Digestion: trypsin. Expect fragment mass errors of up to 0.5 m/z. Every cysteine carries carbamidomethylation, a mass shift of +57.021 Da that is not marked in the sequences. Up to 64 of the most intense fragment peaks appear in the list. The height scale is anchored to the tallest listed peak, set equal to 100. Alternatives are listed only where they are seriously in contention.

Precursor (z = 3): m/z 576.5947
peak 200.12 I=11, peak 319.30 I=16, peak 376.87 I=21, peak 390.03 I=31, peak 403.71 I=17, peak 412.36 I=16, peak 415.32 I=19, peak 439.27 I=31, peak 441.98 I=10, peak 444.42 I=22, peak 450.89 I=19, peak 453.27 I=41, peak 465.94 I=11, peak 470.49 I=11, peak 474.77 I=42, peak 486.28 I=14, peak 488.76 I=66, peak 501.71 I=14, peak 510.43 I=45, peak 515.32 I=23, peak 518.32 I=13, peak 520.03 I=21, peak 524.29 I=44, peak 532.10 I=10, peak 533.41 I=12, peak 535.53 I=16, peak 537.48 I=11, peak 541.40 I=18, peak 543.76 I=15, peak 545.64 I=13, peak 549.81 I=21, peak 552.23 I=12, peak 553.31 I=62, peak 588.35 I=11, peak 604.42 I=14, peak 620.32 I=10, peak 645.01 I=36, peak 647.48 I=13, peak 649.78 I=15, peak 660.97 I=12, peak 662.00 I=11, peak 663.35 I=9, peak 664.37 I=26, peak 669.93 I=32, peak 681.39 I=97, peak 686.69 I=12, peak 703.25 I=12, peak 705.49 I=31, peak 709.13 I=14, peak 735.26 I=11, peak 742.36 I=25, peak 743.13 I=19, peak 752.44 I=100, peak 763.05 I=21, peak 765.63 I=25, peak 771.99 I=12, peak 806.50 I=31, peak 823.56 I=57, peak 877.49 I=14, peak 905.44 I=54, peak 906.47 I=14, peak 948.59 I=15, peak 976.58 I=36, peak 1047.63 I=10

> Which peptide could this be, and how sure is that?
ATHYMSDVAAQYADGK, 99%

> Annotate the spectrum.
y7 (752.44), y6 (681.39), b9++ (488.76), y5 (553.31), y8 (823.56), b8 (905.44), b10++ (524.29), b8++ (453.27), b9 (976.58), b12++ (669.93), b7 (806.50), b13++ (705.49), y4 (390.03), y6-NH3 (664.37), b10-H2O++ (515.32), b8-H2O++ (444.42), b14++ (763.05), y7++ (376.87), y8++ (412.36), y3 (319.30), b8 13C (906.47), b5 (604.42), b12-H2O++ (660.97), b11++ (588.35), b10 (1047.63), y6-H2O or a6 (663.35)

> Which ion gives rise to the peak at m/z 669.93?
m/z: 669.93 | Ion: b12++ | Description: the first 12 residues (ATHYMSDVAAQY), charge 2+

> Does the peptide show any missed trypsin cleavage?
There are none.